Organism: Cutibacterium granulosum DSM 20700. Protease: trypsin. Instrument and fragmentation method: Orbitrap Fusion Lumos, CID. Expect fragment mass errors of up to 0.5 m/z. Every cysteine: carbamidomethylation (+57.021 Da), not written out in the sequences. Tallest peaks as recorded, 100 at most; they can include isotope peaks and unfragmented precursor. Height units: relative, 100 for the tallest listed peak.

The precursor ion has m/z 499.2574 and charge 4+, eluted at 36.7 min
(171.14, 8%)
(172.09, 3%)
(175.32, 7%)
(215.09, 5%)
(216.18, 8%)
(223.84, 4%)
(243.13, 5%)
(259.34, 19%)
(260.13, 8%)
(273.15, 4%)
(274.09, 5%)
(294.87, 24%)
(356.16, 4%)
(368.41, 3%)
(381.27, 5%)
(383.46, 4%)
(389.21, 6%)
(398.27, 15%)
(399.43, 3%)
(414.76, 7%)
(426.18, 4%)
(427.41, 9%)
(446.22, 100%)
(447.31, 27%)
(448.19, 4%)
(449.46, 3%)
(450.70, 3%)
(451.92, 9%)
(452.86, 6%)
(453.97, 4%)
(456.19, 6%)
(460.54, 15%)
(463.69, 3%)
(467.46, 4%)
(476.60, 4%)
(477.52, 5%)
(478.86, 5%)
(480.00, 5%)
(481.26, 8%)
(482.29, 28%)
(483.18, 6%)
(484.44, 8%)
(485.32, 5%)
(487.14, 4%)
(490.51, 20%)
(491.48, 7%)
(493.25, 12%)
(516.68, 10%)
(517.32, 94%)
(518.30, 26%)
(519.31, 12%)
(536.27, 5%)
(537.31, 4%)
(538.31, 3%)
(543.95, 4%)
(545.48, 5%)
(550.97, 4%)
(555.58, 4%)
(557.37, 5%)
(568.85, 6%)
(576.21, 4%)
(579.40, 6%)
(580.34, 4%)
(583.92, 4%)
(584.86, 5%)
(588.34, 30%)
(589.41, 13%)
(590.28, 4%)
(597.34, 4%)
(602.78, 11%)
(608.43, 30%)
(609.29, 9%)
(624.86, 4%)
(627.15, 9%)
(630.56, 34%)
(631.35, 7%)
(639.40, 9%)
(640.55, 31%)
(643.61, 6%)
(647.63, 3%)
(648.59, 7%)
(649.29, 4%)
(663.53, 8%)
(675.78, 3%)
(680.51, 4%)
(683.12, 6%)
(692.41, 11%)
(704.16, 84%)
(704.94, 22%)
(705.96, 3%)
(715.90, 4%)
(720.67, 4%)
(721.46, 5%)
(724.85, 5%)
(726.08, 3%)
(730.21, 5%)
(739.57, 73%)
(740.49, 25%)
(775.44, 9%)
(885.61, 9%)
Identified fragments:
  259.34 y5 2+
  294.87 y6 2+
  389.21 y3
  446.22 y4
  447.31 y4 isotope
  484.44 b4
  517.32 y5
  518.30 y5 isotope
  588.34 y6
  589.41 y6 isotope
  630.56 b11 2+
  704.16 b12 2+
  739.57 b13 2+
Assignment: LKEIAYM(+15.99)HAEGFAAGELK (very strong, 99%)
Chemical formula: C90H140N22O27S
Calculated mass: 1992.9979 Da
Matched intensity: 46%
Order not shown by the fragments: L1-I4, A5-G11, E16-K18